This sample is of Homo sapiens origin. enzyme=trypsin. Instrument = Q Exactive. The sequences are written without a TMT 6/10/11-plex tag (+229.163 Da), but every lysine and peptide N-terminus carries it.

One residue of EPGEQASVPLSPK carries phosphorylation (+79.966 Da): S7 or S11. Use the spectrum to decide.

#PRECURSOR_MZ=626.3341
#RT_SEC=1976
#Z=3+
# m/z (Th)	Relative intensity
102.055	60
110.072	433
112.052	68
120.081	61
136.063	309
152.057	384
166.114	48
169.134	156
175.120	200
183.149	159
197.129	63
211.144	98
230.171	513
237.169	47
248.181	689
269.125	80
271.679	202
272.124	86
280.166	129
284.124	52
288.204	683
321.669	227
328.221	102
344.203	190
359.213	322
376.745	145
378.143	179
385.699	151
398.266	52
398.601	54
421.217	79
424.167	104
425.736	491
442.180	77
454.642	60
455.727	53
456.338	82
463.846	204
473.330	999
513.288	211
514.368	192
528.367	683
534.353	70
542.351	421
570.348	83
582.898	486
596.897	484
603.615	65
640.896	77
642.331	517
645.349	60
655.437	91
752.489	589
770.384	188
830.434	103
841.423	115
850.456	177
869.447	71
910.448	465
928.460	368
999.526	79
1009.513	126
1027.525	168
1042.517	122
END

Modified at S11: EPGEQASVPLS(ph)PK. Ion(s) y5++ at 425.736, y5 at 850.456 and b7 at 928.460: match for S11, no match for S7.

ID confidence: 99%
Peak identities: 473.330 (y2); 237.169 (y2++); 850.456 (y5); 425.736 (y5++); 359.213 (b1); 513.288 (b3); 642.331 (b4); 770.384 (b5); 841.423 (b6); 928.460 (b7); 1027.525 (b8); 542.351 (y3-H3PO4); 271.679 (y3-H3PO4++); 655.437 (y4-H3PO4); 328.221 (y4-H3PO4++); 752.489 (y5-H3PO4); 376.745 (y5-H3PO4++); 910.448 (b7-H2O); 1009.513 (b8-H2O); 999.526 (a8); 169.134 (int(VP-CO)); 183.149 (int(PL-CO)); 197.129 (int(VP)); 211.144 (int(PL)); 284.124 (int(PGE)); 378.143 (int(PLS(ph))); 102.055 (E immonium); 230.171 (tag ion)